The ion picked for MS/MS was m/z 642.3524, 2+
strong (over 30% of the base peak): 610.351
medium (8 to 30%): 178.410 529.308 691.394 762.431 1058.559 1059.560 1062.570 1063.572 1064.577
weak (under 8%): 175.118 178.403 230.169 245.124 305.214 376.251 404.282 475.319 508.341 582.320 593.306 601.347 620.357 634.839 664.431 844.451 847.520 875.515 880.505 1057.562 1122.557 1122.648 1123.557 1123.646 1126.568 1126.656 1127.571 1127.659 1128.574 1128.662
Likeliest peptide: (+304.21)-AVTDAIM(+15.99)SR
Probability correct: 0.90
Mods: a TMTpro tag on the N-terminus and oxidation on M7; Formula: C47[13C]7H95N13[15N]2O18S; Theoretical neutral mass: 1282.6876 Da; Error: +2.1 ppm; Matched intensity: 53%; Bond coverage: 6 of 8; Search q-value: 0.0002; Source protein: E3 ubiquitin-protein ligase synoviolin (SYVN1, Q86TM6); Position in protein: 258-266; Taxon: Homo sapiens; Neutral mass: 1282.690 Da; Order not shown by the fragments: T3-D4, M7-S8
Fragment matches: 175.118 is y(1) | 245.124 is y(2)-NH3 | 305.214 is whole tag | 376.251 is b(1) | 475.319 is b(2) | 529.308 is y(5)-CH4SO | 593.306 is y(5) | 610.351 is p-CH4SO^2 | 691.394 is b(4) | 762.431 is b(5) | 844.451 is y(8)-CH4SO | 847.520 is a(6) | 875.515 is b(6)

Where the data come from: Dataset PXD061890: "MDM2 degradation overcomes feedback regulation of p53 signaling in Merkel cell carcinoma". The sample derives from Homo sapiens. Digestion: trypsin. The measurements used Orbitrap Fusion Lumos as the mass spectrometer and HCD for fragmentation.